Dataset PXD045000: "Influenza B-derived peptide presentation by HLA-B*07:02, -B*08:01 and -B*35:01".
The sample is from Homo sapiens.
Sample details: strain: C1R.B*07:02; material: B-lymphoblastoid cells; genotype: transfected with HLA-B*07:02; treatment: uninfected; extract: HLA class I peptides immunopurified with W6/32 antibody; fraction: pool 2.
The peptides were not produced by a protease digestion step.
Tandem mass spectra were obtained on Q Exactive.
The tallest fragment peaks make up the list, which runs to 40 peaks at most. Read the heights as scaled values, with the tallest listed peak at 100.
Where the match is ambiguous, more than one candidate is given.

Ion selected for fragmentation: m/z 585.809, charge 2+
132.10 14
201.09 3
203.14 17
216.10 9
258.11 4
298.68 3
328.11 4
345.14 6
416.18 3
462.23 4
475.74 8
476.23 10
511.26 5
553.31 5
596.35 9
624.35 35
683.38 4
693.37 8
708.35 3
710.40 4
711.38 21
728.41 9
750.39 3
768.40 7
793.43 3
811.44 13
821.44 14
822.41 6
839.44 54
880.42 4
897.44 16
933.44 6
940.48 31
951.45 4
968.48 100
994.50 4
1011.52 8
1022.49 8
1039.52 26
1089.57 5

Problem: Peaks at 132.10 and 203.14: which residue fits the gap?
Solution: Taking the difference yields 71.04, in agreement with alanine (A), residue mass 71.04.

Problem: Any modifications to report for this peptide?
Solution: The answer is no.

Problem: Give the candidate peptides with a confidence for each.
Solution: APREGISQEAL
Est. probability: 0.99

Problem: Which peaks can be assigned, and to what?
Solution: 968.48 is b9, 839.44 is b8, 624.35 is b6, 940.48 is a9, 1039.52 is b10, 711.38 is b7, 203.14 is y2, 132.10 is y1, 811.44 is a8, 476.23 is b9-NH3^2, 596.35 is a6, 216.10 is int SQ, 1022.49 is b10-NH3, 693.37 is b7-H2O, 1011.52 is a10, 475.74 is b9-H2O^2, 345.14 is int SQE, 822.41 is b8-NH3, 553.31 is int PREGI, 511.26 is b5, 951.45 is b9-NH3, 258.11 is int QE, 683.38 is a7, 201.09 is int EA, 416.18 is int SQEA

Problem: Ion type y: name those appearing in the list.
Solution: y1 and y2.

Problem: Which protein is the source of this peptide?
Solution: Talin-1 (TLN1, Q9Y490), residues 1688 to 1698.